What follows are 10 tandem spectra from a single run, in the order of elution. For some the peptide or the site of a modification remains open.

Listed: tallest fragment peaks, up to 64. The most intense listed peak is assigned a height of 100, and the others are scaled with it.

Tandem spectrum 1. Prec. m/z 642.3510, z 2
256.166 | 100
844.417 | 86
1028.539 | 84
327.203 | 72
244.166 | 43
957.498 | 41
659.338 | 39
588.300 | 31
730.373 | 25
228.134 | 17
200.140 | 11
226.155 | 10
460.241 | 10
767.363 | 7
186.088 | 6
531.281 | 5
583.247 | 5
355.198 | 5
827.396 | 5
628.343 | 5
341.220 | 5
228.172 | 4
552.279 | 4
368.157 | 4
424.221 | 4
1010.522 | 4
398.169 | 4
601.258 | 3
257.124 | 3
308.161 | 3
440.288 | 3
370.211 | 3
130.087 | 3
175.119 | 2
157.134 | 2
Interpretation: VK[Formyl]AINAAGASEPK
Confidence in the match: 90%
Fragment matches: 130.087 -> y(1)-NH3, 186.088 -> NA internal, 200.140 -> K[Formyl]A-CO internal, 226.155 -> y(2)-H2O, 228.134 -> K[Formyl]A internal, 228.172 -> a(2), 244.166 -> y(2), 256.166 -> b(2), 257.124 -> NAA internal, 327.203 -> b(3), 341.220 -> K[Formyl]AI internal, 355.198 -> y(3)-H2O, 370.211 -> AINA internal, 440.288 -> b(4), 460.241 -> y(4), 531.281 -> y(5), 588.300 -> y(6), 659.338 -> y(7), 730.373 -> y(8), 827.396 -> y(9)-NH3, 844.417 -> y(9), 957.498 -> y(10), 1010.522 -> y(11)-H2O, 1028.539 -> y(11)

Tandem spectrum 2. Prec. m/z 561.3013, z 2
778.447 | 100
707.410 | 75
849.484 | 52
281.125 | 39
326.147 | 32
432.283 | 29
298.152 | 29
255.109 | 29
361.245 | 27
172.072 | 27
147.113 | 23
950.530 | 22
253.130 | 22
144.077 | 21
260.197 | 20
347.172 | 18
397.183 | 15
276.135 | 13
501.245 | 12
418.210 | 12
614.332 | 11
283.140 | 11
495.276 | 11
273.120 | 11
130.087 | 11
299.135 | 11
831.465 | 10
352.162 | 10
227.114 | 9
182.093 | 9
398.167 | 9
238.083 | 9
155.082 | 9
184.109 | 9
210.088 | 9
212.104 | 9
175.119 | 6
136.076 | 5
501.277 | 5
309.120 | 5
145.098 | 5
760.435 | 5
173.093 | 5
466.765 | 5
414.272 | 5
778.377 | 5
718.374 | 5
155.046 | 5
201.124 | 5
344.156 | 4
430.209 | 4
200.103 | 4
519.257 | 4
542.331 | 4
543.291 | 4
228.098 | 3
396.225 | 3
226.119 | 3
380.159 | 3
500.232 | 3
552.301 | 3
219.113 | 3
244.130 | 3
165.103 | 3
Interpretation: [Carbamidomethyl]-GGTAAFQATLK
Confidence in the match: 65%
Fragment matches: 130.087 -> y(1)-NH3, 144.077 -> a(2), 145.098 -> TA-CO internal, 147.113 -> y(1), 155.082 -> TA-H2O internal, 172.072 -> b(2), 173.093 -> TA internal, 200.103 -> QA internal, 219.113 -> AF internal, 226.119 -> TAA-H2O internal, 244.130 -> TAA internal, 255.109 -> b(3)-H2O, 260.197 -> y(2), 273.120 -> b(3), 276.135 -> FQ internal, 326.147 -> b(4)-H2O, 344.156 -> b(4), 347.172 -> AFQ internal, 361.245 -> y(3), 397.183 -> b(5)-H2O, 414.272 -> y(4)-H2O, 418.210 -> AAFQ internal, 432.283 -> y(4), 466.765 -> y(9)-H2O++, 495.276 -> y(10)-H2O++, 542.331 -> y(5)-H2O, 552.301 -> prec-H2O++, 707.410 -> y(6), 760.435 -> y(7)-H2O, 778.447 -> y(7), 849.484 -> y(8), 950.530 -> y(9)

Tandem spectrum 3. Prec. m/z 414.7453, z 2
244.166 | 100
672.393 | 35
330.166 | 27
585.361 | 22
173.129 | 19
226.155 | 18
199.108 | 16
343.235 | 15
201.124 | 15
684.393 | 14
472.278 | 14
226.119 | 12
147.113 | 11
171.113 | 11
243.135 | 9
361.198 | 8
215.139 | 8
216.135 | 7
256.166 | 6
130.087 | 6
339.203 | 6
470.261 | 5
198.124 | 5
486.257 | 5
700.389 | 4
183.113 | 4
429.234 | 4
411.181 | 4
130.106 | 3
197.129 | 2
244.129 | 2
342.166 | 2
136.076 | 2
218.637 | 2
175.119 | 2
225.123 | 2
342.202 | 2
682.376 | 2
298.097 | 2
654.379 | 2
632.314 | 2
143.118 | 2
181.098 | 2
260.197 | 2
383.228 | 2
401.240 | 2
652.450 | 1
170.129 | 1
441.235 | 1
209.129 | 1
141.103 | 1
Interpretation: [Carbamidomethyl]-VSIEVPK
Confidence in the match: 85%
Fragment matches: 130.087 -> y(1)-NH3, 147.113 -> y(1), 173.129 -> SI-CO internal, 183.113 -> SI-H2O internal, 197.129 -> VP internal, 201.124 -> SI internal, 215.139 -> IE-CO internal, 216.135 -> a(2), 225.123 -> IE-H2O internal, 226.119 -> b(2)-H2O, 226.155 -> y(2)-H2O, 243.135 -> IE internal, 244.129 -> b(2), 244.166 -> y(2), 330.166 -> SIE internal, 339.203 -> b(3)-H2O, 342.202 -> IEV internal, 343.235 -> y(3), 429.234 -> SIEV internal, 472.278 -> y(4), 486.257 -> b(4), 585.361 -> y(5), 654.379 -> y(6)-H2O, 672.393 -> y(6), 682.376 -> b(6)

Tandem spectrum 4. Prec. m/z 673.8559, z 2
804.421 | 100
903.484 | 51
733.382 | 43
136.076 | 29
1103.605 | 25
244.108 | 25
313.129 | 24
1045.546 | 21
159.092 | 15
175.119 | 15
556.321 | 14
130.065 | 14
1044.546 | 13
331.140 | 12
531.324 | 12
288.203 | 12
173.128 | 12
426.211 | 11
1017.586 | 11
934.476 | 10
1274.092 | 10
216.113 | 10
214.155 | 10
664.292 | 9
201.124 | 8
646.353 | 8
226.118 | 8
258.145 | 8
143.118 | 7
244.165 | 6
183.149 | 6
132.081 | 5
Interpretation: GWSIVASDVTK[Formyl]R
Confidence in the match: 85%
Fragment matches: 159.092 -> W immonium, 173.128 -> SI-CO internal, 175.119 -> y(1), 201.124 -> SI internal, 216.113 -> a(2), 244.108 -> b(2), 258.145 -> TK[Formyl] internal, 313.129 -> b(3)-H2O, 331.140 -> b(3), 426.211 -> b(4)-H2O, 531.324 -> y(4), 646.353 -> y(5), 733.382 -> y(6), 804.421 -> y(7), 903.484 -> y(8), 1103.605 -> y(10)

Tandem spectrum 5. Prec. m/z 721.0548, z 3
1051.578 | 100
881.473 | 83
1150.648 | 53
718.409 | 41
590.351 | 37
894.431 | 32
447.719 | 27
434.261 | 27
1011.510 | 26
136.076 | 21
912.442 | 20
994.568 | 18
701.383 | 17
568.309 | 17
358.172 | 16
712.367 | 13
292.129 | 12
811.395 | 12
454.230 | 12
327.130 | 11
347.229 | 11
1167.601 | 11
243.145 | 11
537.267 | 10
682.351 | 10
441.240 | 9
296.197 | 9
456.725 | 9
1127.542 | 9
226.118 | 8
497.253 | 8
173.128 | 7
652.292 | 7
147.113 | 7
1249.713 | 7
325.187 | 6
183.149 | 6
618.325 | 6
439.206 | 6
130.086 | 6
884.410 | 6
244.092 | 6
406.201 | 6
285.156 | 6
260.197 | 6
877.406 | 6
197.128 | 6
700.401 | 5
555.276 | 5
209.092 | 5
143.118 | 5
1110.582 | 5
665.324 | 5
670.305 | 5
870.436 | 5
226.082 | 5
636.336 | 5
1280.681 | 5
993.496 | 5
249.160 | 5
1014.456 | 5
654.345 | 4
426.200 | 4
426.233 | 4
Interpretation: NKDPLNETVVGLYQK[Formyl]SSLK
Confidence in the match: 90%
Fragment matches: 130.086 -> y(1)-NH3, 136.076 -> Y immonium, 147.113 -> y(1), 226.082 -> NE-H2O internal, 226.118 -> b(2)-NH3, 243.145 -> b(2), 244.092 -> NE internal, 260.197 -> y(2), 285.156 -> QK[Formyl] internal, 292.129 -> YQ internal, 325.187 -> PLN internal, 347.229 -> y(3), 358.172 -> b(3), 406.201 -> b(7)++, 434.261 -> y(4), 441.240 -> y(7)++, 447.719 -> b(8)-H2O++, 454.230 -> PLNE internal, 456.725 -> b(8)++, 497.253 -> b(9)-H2O++, 555.276 -> PLNET internal, 568.309 -> b(5), 590.351 -> y(5), 654.345 -> PLNETV internal, 665.324 -> b(6)-NH3, 682.351 -> b(6), 700.401 -> y(6)-H2O, 701.383 -> y(6)-NH3, 718.409 -> y(6), 811.395 -> b(7), 881.473 -> y(7), 894.431 -> b(8)-H2O, 912.442 -> b(8), 993.496 -> b(9)-H2O, 1011.510 -> b(9), 1051.578 -> y(9), 1110.582 -> b(10), 1150.648 -> y(10), 1167.601 -> b(11), 1249.713 -> y(11), 1280.681 -> b(12)

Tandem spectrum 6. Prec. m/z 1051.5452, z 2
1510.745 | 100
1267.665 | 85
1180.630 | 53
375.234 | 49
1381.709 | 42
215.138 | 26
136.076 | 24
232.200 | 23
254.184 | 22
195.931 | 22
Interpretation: YTLTLENSSGTK[Formyl]SAFVTVR
Confidence in the match: 35%
Fragment matches: 136.076 -> Y immonium, 215.138 -> TL internal, 375.234 -> y(3), 1180.630 -> y(11), 1267.665 -> y(12), 1381.709 -> y(13), 1510.745 -> y(14)

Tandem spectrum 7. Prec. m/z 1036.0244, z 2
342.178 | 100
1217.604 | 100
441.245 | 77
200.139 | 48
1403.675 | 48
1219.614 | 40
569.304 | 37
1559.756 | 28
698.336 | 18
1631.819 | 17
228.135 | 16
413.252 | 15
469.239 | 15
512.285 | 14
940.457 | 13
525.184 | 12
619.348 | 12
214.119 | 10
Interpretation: [Carbamidomethyl]-AVNVAGVGEPGEVTDVIEMK
Confidence in the match: 40%
Fragment matches: 200.139 -> a(2), 214.119 -> VN internal, 228.135 -> b(2), 342.178 -> b(3), 413.252 -> a(4), 441.245 -> b(4), 512.285 -> b(5), 569.304 -> b(6), 619.348 -> y(5), 1217.604 -> y(11), 1403.675 -> y(13), 1559.756 -> y(15)

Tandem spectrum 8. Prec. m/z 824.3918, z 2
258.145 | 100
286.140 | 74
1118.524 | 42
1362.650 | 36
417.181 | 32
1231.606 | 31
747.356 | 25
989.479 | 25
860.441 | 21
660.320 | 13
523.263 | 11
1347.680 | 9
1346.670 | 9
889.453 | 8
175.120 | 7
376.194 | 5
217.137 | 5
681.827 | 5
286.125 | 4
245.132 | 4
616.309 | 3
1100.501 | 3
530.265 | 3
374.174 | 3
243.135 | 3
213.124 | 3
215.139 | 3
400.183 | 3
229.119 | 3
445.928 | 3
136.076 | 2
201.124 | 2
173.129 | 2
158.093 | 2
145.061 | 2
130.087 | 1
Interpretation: [Carbamidomethyl]-DIMIEELSHFSNR
Confidence in the match: 55%
Other candidates: D[Carbamidomethyl]IMIEELSHFSNR, probability 10%
Fragment matches, taking the likeliest candidate: 145.061 -> a(1), 158.093 -> y(1)-NH3, 173.129 -> LS-CO internal, 175.120 -> y(1), 201.124 -> LS internal, 215.139 -> IE-CO internal, 217.137 -> IM-CO internal, 243.135 -> IE internal, 245.132 -> IM internal, 258.145 -> a(2), 286.140 -> b(2), 374.174 -> MIE internal, 376.194 -> y(3), 417.181 -> b(3), 523.263 -> y(4), 530.265 -> b(4), 616.309 -> y(10)++, 660.320 -> y(5), 681.827 -> y(11)++, 747.356 -> y(6), 860.441 -> y(7), 989.479 -> y(8), 1118.524 -> y(9), 1231.606 -> y(10), 1362.650 -> y(11)

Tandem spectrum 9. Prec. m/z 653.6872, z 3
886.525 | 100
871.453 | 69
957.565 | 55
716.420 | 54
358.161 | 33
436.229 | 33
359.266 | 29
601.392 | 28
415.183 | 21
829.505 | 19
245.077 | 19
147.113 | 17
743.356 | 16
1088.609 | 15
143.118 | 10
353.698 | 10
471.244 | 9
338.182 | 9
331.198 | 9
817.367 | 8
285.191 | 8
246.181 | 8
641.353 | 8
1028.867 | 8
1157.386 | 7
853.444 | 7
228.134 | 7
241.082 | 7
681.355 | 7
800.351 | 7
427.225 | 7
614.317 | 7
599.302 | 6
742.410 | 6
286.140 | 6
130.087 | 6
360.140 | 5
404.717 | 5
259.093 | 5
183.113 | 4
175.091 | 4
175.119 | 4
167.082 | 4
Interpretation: [Carbamidomethyl]-VKNLTEEMAGLDEIIVK
Confidence in the match: 65%
Other candidates: VK[Carbamidomethyl]NLTEEMAGLDEIIVK, probability 5%
Fragment matches, taking the likeliest candidate: 130.087 -> y(1)-NH3, 147.113 -> y(1), 228.134 -> NL internal, 241.082 -> EE-H2O internal, 245.077 -> DE internal, 246.181 -> y(2), 259.093 -> EE internal, 285.191 -> b(2), 286.140 -> GLD internal, 358.161 -> LDE internal, 359.266 -> y(3), 360.140 -> TEE internal, 415.183 -> GLDE internal, 427.225 -> b(7)-H2O++, 436.229 -> b(7)++, 471.244 -> LDEI internal, 601.392 -> y(5), 716.420 -> y(6), 742.410 -> b(6), 829.505 -> y(7), 853.444 -> b(7)-H2O, 871.453 -> b(7), 886.525 -> y(8), 957.565 -> y(9), 1088.609 -> y(10)

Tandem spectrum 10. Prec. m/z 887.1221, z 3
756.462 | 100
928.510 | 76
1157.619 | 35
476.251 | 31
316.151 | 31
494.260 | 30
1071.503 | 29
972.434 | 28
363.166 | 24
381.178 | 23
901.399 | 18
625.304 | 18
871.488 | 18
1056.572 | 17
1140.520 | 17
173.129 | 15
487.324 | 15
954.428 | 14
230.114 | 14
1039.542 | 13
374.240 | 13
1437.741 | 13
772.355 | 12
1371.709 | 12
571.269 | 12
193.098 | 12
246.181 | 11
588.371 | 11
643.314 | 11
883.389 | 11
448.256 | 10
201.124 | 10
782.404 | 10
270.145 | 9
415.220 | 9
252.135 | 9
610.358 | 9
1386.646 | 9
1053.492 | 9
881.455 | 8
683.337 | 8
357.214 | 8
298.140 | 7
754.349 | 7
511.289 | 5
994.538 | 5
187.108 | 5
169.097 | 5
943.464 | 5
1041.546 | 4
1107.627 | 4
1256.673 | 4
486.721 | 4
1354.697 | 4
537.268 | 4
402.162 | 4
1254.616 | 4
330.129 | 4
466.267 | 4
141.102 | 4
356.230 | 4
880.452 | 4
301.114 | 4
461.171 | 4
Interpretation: EPATIM[Oxidation]EEAVSIDVTQGDPATLQVK via the M+1 peak
Confidence in the match: 85%
Fragment matches: 141.102 -> PA-CO internal, 169.097 -> PA internal, 173.129 -> SI-CO internal, 187.108 -> VS internal, 201.124 -> SI internal, 230.114 -> TQ internal, 246.181 -> y(2), 270.145 -> a(3), 298.140 -> b(3), 301.114 -> QGD internal, 316.151 -> SID internal, 330.129 -> EEA internal, 356.230 -> y(3)-H2O, 357.214 -> y(3)-NH3, 374.240 -> y(3), 381.178 -> b(4)-H2O, 402.162 -> TQGD internal, 415.220 -> VSID internal, 487.324 -> y(4), 494.260 -> b(5)-H2O, 511.289 -> PATLQ internal, 588.371 -> y(5), 610.358 -> PATLQV internal, 756.462 -> y(7), 871.488 -> y(8), 928.510 -> y(9), 1039.542 -> y(10)-NH3, 1056.572 -> y(10), 1157.619 -> y(11), 1256.673 -> y(12), 1354.697 -> y(13)-NH3, 1371.709 -> y(13)

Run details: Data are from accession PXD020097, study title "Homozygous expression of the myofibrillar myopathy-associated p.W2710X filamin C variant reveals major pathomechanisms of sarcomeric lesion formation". Sample origin: Mus musculus. The sample: material: soleus muscle fiber sarcoplasm, laser-microdissected; extract: tryptic digest. The protein sample was treated with trypsin for digestion. Instrument = Q Exactive.